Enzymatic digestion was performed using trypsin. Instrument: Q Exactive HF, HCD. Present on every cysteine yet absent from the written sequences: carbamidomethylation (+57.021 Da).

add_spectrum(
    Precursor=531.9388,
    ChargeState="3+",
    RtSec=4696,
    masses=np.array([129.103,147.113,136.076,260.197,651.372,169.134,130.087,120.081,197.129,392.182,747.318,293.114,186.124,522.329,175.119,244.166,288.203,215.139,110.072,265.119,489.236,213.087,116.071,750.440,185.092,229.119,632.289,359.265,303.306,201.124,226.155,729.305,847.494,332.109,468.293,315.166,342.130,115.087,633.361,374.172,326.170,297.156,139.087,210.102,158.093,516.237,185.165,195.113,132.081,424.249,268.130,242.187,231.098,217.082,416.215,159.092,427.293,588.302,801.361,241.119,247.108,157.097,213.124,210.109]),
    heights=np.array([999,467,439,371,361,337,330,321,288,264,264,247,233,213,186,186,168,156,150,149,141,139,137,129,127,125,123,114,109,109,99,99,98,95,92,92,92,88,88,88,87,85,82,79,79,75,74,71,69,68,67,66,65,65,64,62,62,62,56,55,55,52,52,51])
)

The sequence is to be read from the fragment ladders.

A neutral mass of 1592.795 Da follows from the precursor at m/z 531.9388 with charge 3+.

y series, read from the C-terminus, beginning at water plus a proton (19.018):
y1 147.113: +128.095 = K
y2 260.197: +113.084 = L/I
y3 359.265: +99.068 = V
y4 522.329: +163.064 = Y
y5 651.372: +129.043 = E
y6 750.440: +99.068 = V
y7 847.494: +97.054 = P
Subtract the last y ion from the whole peptide (MH+): 746.31 = a stretch of undetermined residues

b ladder, starting at 1.007 for a proton, read from the N-terminus:
b2 186.124: +185.117 = perhaps G + K (order unknown)
b3 315.166: +129.042 = E
b4 416.215: +101.049 = T
b6 632.289: +216.074 = perhaps D + T, or E + S (order unknown)
b7 747.318: +115.029 = D

So far the sequence reads <185.117>ET<216.074>DPVEYVLK, with masses in place of the unread parts. I and L are not distinguished.

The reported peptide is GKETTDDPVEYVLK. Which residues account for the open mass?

GK weighs 185.116, for the gap of 185.117.
TD weighs 216.075, for the gap of 216.074.
The peptide's calculated mass is 1592.793 Da.

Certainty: 99%
Peak identities:
  129.103 y1-H2O
  147.113 y1
  136.076 Imm-Y
  260.197 y2
  651.372 y5
  130.087 y1-NH3
  392.182 internal VEY
  747.318 b7
  186.124 b2
  522.329 y4
  489.236 internal PVEY
  750.440 y6
  632.289 b6
  359.265 y3
  729.305 b7-H2O
  847.494 y7
  332.109 internal TDD
  315.166 b3
  633.361 y5-H2O
  374.172 internal VEY-H2O
  326.170 internal PVE
  297.156 b3-H2O
  424.249 y7(2+)
  242.187 y2-H2O
  416.215 b4
  588.302 internal PVEYV